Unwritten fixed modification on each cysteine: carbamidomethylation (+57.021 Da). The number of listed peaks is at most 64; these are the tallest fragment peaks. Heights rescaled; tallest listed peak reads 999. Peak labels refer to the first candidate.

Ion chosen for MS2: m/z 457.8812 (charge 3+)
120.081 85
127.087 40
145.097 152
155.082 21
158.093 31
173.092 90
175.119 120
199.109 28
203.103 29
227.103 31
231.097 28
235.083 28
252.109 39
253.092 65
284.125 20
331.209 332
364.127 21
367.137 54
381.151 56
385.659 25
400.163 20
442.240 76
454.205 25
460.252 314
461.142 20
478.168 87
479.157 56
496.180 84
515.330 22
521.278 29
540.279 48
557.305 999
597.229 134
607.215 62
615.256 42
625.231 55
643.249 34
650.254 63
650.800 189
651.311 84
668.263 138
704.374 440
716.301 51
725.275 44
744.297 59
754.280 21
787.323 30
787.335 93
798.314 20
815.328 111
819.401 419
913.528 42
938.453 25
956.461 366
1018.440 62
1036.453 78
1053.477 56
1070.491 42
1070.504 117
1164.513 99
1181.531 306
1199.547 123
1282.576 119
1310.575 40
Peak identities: {"175.119": "y1", "331.209": "y3", "460.252": "y4", "557.305": "y5", "704.374": "y6", "819.401": "y7", "956.461": "y8", "1070.504": "y9", "1199.547": "y10", "650.800": "y11++", "173.092": "b2", "668.263": "b6", "815.328": "b7", "158.093": "y1-NH3", "442.240": "y4-H2O", "540.279": "y5-NH3", "938.453": "y8-H2O", "1053.477": "y9-NH3", "1181.531": "y10-H2O", "1282.576": "y11-H2O", "155.082": "b2-H2O", "284.125": "b3-H2O", "650.254": "b6-H2O", "798.314": "b7-NH3", "145.097": "a2", "787.335": "a7", "199.109": "int PE-CO", "203.103": "int TE-CO", "227.103": "int PE", "231.097": "int TE", "252.109": "int NH", "253.092": "int HD", "367.137": "int NHD", "381.151": "int ENH", "400.163": "int HDF", "496.180": "int ENHD", "120.081": "immonium F"}
Candidate: ATENHDFPEGVR
Confidence in the match: near certain
Mods: none
Calculated monoisotopic mass: 1370.6215 Da
Precursor error: +0.2 ppm
Bonds covered: 10 of 11
Measured neutral mass: 1370.622 Da
Order taken from the database: G10-V11

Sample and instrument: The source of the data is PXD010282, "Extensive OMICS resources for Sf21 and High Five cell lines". The study covers Spodoptera frugiperda and Trichoplusia ni. Digestion was done with trypsin. Fragments with a clear isotope pattern were recalculated as singly charged ions.